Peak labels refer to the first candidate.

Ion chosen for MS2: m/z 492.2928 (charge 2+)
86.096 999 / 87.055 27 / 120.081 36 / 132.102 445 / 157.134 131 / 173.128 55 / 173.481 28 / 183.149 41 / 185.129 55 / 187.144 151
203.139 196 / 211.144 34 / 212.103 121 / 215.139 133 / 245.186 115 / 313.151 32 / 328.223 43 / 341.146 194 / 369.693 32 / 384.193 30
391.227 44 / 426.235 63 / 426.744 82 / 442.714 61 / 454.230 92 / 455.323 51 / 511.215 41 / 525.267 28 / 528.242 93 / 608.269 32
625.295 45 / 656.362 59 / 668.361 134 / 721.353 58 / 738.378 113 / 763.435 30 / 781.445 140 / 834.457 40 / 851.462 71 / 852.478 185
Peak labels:
  132.102 y1
  203.139 y2
  656.362 y6
  215.139 b2
  328.223 b3
  668.361 b6
  781.445 b7
  852.478 b8
  185.129 y2-H2O
  763.435 b7-H2O
  187.144 a2
  183.149 internal-LP-CO
  211.144 internal-LP
  212.103 internal-PN
  341.146 internal-PNE
  454.230 internal-LPNE
  525.267 internal-PNEIA
  86.096 immonium L/I
  87.055 immonium N
Suggested sequence: TLLPNEIAI (confidence 0.99)
Elemental formula: C45H78N10O14 | Monoisotopic mass: 982.5699 Da | Mass error: +1.2 ppm | Matched intensity: 71% | Cleavages seen: 5 of 8 | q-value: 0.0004 | Protein match: Outer kinetochore KNL1 complex subunit KNL1 (KNL1, Q8NG31) | Protein's organism: Homo sapiens | Order not shown by the fragments: T1-L2, P4-E6

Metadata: Source species: Homo sapiens. Conditions of this sample: run type: fraction series; strain: SK-N-MC expressing HLA-A*02:01; material: cells; health: Ewing sarcoma; treatment: interferon gamma; dose: 100 IU/mL; time: 24 h; extract: HLA class I peptides (bb7.2 immunoprecipitation); fraction: 7. Protease: none. Mass spectrometer: Orbitrap Fusion. Fragmentation method: HCD.